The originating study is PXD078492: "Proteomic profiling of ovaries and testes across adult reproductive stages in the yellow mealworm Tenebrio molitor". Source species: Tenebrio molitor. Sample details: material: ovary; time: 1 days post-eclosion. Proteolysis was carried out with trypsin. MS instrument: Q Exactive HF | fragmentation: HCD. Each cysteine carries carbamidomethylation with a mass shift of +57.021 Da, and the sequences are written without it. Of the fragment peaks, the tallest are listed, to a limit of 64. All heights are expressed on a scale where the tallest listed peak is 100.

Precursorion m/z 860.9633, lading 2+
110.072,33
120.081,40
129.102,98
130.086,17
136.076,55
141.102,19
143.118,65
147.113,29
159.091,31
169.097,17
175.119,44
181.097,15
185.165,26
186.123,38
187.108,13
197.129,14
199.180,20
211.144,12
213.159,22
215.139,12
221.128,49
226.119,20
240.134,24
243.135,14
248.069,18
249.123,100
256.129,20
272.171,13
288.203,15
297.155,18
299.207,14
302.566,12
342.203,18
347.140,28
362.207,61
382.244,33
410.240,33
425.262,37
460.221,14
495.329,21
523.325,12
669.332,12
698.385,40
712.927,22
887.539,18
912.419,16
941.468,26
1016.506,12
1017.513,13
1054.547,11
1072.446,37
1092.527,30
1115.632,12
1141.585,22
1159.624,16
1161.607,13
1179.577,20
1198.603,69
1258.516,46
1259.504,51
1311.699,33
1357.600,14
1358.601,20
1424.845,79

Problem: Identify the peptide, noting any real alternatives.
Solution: (pyro)-QKGIIGSLNEPELSPR [very high, 99%]

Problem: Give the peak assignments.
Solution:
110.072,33 [?]
120.081,40 [?]
129.102,98 [?]
130.086,17 [?]
136.076,55 [?]
141.102,19 [?]
143.118,65 [?]
147.113,29 [?]
159.091,31 [?]
169.097,17 [?]
175.119,44 [y1]
181.097,15 [?]
185.165,26 [?]
186.123,38 [?]
187.108,13 [?]
197.129,14 [?]
199.180,20 [?]
211.144,12 [?]
213.159,22 [?]
215.139,12 [?]
221.128,49 [?]
226.119,20 [?]
240.134,24 [b2]
243.135,14 [?]
248.069,18 [?]
249.123,100 [?]
256.129,20 [?]
272.171,13 [y2]
288.203,15 [?]
297.155,18 [b3]
299.207,14 [?]
302.566,12 [?]
342.203,18 [?]
347.140,28 [?]
362.207,61 [?]
382.244,33 [a4]
410.240,33 [b4]
425.262,37 [?]
460.221,14 [?]
495.329,21 [a5]
523.325,12 [b5]
669.332,12 [?]
698.385,40 [y6]
712.927,22 [?]
887.539,18 [?]
912.419,16 [?]
941.468,26 [y8]
1016.506,12 [?]
1017.513,13 [?]
1054.547,11 [y9]
1072.446,37 [?]
1092.527,30 [?]
1115.632,12 [?]
1141.585,22 [y10]
1159.624,16 [?]
1161.607,13 [?]
1179.577,20 [?]
1198.603,69 [y11]
1258.516,46 [?]
1259.504,51 [?]
1311.699,33 [y12]
1357.600,14 [?]
1358.601,20 [?]
1424.845,79 [?]

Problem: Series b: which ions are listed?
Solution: b2, b3, b4 and b5.